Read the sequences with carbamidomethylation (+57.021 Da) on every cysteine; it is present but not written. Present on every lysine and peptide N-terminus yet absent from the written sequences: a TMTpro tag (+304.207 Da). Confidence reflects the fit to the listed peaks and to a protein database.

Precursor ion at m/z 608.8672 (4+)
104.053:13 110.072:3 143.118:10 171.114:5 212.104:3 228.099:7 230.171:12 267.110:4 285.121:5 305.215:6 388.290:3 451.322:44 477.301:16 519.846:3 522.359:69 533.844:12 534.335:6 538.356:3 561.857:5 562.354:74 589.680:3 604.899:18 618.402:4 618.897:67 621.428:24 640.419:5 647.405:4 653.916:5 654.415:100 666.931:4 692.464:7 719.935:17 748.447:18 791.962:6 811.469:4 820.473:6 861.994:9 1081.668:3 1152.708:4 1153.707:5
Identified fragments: b7++ (654.415), b5++ (562.354), y2+ (522.359), b6++ (618.897), y1+ (451.322), y3+ (621.428), b9++ (748.447), b8++ (719.935), b3++ (477.301), immonium M (104.053), b4++ (533.844), int(IG-CO) (143.118), b12-H2O++ (861.994), y4+ (692.464), cleaved tag (305.215), b10++ (791.962), b11++ (820.473), int(IG) (171.114), b11-H2O++ (811.469)
Proposed peptide: KSEIGIAMGSGTAVAK (confidence 99%)
PTMs: only the fixed ones
Calculated mass: 2431.4290 Da
Share of listed intensity explained: 82%
Bonds covered: 13 of 15
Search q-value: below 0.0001
Source protein: Sarcoplasmic/endoplasmic reticulum calcium ATPase 2 (Atp2a2, O55143)
Precursor neutral mass: 2431.440 Da
Residues the ladder does not order: K1-E3

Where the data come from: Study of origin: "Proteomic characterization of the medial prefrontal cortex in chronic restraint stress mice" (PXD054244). The sample is from Mus musculus. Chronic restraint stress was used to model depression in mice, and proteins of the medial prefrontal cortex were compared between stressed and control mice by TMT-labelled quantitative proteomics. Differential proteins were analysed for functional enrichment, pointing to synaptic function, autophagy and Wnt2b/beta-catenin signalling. Recorded for this sample: material: medial prefrontal cortex. The digestion used trypsin. MS used: Orbitrap Fusion Lumos.